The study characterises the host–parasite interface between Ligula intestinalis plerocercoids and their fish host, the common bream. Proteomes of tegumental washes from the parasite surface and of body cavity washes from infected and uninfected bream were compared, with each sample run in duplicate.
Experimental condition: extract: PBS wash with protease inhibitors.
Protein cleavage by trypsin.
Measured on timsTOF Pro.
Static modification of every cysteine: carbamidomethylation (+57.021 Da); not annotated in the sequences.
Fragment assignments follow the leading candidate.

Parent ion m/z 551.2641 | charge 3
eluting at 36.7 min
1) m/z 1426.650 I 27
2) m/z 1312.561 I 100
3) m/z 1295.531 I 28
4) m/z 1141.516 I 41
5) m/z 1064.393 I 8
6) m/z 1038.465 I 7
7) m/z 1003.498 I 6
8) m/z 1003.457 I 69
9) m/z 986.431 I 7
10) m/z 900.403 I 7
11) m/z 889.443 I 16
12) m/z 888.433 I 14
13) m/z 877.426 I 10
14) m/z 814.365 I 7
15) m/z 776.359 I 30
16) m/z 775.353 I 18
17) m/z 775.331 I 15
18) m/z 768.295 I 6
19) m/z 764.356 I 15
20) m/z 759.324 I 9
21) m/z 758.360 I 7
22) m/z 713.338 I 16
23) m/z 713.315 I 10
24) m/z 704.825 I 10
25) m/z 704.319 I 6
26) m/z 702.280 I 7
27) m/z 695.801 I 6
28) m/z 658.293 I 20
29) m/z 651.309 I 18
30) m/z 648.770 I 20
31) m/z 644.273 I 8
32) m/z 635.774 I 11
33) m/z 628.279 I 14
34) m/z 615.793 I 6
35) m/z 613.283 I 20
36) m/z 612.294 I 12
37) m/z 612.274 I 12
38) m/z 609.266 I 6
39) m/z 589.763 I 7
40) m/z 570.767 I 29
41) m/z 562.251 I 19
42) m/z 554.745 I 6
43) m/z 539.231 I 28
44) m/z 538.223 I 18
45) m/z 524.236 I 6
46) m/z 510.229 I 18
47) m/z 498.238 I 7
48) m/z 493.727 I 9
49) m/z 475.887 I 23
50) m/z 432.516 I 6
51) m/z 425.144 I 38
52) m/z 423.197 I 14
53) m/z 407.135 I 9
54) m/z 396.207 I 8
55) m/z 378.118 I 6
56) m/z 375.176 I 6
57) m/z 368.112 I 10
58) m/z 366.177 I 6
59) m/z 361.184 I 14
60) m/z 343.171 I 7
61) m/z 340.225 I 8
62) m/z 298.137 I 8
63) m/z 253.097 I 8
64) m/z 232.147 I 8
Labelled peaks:
361.184  y3
498.238  y4
612.294  y5
775.353  y6
888.433  y7
1003.457  y8
570.767  y9^2+
628.279  y10^2+
1312.561  y11
713.338  y12^2+
475.887  y12^3+
340.225  b3
764.356  b7
877.426  b8
343.171  y3-H2O
298.137  y5-NH3^2+
986.431  y8-NH3
493.727  y8-NH3^2+
562.251  y9-NH3^2+
1295.531  y11-NH3
704.319  y12-H2O^2+
704.825  y12-NH3^2+
366.177  HDI internal
423.197  LGDH internal
425.144  GDHD internal
Proposed sequence: [+27.9949]-VVLGDHDIYNHEGR, 0.90
Mods: formylation on the N-terminus
Precursor mass error: -2.8 ppm
Explained intensity: 51%
Bond coverage: 10 of 13
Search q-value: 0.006
Order taken from the database: V1-V2, E12-R14